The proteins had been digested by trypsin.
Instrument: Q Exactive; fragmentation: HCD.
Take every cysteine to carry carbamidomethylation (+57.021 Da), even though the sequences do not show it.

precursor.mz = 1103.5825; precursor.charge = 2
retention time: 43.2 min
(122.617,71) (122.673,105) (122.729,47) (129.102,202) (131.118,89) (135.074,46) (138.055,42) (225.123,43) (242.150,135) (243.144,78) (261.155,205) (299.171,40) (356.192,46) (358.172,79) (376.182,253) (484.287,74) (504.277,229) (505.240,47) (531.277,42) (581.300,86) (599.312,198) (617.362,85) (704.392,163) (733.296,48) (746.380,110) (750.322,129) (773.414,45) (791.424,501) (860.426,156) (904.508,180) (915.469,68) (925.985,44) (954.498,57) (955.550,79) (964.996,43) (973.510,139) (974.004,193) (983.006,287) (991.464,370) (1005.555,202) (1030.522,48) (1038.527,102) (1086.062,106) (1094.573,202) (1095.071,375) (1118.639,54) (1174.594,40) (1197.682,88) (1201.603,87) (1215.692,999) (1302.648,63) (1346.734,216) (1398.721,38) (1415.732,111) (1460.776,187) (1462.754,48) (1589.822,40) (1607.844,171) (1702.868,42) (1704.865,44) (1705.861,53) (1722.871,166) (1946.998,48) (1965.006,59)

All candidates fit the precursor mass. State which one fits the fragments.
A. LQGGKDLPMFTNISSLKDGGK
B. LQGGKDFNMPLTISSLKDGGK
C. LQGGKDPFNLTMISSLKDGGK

Best fit: B
b and y ions matched to peaks: 24 for A, 32 for B and 24 for C.

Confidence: 99%
Identified fragments: 129.102 = y1-H2O; 225.123 = b2-NH3; 242.150 = b2; 243.144 = y3-H2O; 261.155 = y3; 299.171 = b3; 356.192 = b4; 358.172 = y4-H2O; 376.182 = y4; 484.287 = b5; 504.277 = y5; 505.240 = internal-KDFN; 581.300 = b6-H2O; 599.312 = b6; 617.362 = y6; 704.392 = y7; 746.380 = b7; 773.414 = y8-H2O; 791.424 = y8; 860.426 = b8; 904.508 = y9; 925.985 = y17^2+; 954.498 = y18^2+; 964.996 = b18-NH3^2+; 973.510 = b18^2+; 974.004 = y19-H2O^2+; 983.006 = y19^2+; 991.464 = b9; 1005.555 = y10; 1030.522 = b20^2+; 1038.527 = y20-NH3^2+; 1094.573 = p-H2O^2+; 1095.071 = p-NH3^2+; 1118.639 = y11; 1197.682 = y12-H2O; 1201.603 = b11; 1215.692 = y12; 1302.648 = b12; 1346.734 = y13; 1415.732 = b13; 1460.776 = y14; 1607.844 = y15; 1702.868 = b16; 1704.865 = y16-H2O; 1705.861 = y16-H2O isotope; 1722.871 = y16; 1946.998 = y19-H2O; 1965.006 = y19